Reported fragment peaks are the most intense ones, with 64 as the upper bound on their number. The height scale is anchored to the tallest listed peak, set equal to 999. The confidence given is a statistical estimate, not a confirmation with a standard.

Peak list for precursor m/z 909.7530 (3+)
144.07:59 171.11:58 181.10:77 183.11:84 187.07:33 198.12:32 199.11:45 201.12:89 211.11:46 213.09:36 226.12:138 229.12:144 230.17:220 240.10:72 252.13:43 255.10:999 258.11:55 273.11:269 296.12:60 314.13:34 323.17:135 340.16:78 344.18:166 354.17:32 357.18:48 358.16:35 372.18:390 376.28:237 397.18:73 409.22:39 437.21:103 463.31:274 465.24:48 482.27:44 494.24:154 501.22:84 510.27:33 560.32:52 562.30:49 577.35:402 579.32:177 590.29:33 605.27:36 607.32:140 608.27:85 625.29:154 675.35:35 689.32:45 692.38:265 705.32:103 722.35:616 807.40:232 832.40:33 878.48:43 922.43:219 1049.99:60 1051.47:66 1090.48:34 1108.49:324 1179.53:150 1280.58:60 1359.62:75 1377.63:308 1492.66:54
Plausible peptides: {"(ac)-TEVEQPPQNGIDPTAGEDDDNSK(tmt)": "99%"}
Modifications: acetylation on the N-terminus and a TMT 6/10/11-plex tag on K23 | Elemental formula: C109[13C]4H176N29[15N]O48 | Monoisotopic mass: 2726.2358 Da | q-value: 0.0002 | Precursor neutral mass: 2726.237 Da
Explained peaks:
* 255.10 = b2-H2O
* 577.35 = y3
* 372.18 = b3
* 1108.49 = y8
* 1377.63 = y11
* 463.31 = y2
* 273.11 = b2
* 692.38 = y4
* 376.28 = y1
* 807.40 = y5
* 230.17 = whole tag
* 922.43 = y6
* 344.18 = a3
* 625.29 = internal-PQNGID
* 494.24 = internal-PPQNG
* 1179.53 = y9
* 229.12 = internal-EV
* 607.32 = internal-PPQNGI
* 226.12 = internal-QP
* 323.17 = internal-QPP
* 437.21 = internal-PPQN
* 201.12 = internal-EV-CO
* 501.22 = b4
* 340.16 = internal-PQN
* 181.10 = internal-PT-H2O
* 1359.62 = y11-H2O
* 397.18 = internal-PQNG
* 240.10 = internal-EQ-H2O
* 1051.47 = y7
* 1280.58 = y10
* 296.12 = internal-DPT-H2O
* 1049.99 = y18²⁺
* 144.07 = b1
* 171.11 = internal-GI
* 258.11 = internal-EQ
* 1492.66 = y12
* 560.32 = y3-NH3
* 357.18 = internal-VEQ
* 211.11 = internal-EV-H2O
* 689.32 = y11²⁺
* 199.11 = internal-PT
* 213.09 = internal-DP
* 358.16 = internal-EVE
* 675.35 = y4-NH3
* 314.13 = internal-DPT
* 1090.48 = y8-H2O
* 510.27 = internal-PQNGI
* 187.07 = internal-GE
* 198.12 = internal-QP-CO
* 354.17 = b3-H2O

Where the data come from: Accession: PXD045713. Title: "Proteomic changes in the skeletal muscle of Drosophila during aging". The specimen is from Drosophila melanogaster. Experimental condition: run type: fraction series; strain: w1118; material: thorax (skeletal muscle), male; mixed conditions: age 1 week and 8 weeks; fraction: 9. The protein sample was treated with trypsin for digestion. Instrument: Orbitrap Fusion; fragmentation: HCD.